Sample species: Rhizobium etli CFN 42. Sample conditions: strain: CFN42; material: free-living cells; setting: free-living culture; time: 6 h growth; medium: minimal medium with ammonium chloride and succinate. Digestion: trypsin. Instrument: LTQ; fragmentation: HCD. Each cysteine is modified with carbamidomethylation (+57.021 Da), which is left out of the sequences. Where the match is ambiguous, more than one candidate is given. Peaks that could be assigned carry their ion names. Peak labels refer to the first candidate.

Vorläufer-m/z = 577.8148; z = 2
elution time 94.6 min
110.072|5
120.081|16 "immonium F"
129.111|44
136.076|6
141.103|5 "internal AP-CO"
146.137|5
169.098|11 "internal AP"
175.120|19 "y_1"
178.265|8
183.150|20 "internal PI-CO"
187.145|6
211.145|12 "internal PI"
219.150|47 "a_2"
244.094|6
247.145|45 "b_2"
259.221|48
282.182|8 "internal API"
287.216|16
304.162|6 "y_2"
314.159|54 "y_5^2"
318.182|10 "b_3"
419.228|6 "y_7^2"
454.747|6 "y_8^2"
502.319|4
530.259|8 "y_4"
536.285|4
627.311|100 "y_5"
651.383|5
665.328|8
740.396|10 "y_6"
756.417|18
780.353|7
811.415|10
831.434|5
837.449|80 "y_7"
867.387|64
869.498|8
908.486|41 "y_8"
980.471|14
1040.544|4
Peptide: FVAPIPPEER
Conf.: 99%
Precursor error: +1.6 ppm
Intensity explained: 63%
Backbone bonds with an ion: 7 of 9
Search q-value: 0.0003
Protein match: Proline iminopeptidase (pipch1, Q2KAB3)
Location: 166-175
Observed mass: 1153.615 Da
Order taken from the database: F1-V2, P7-E8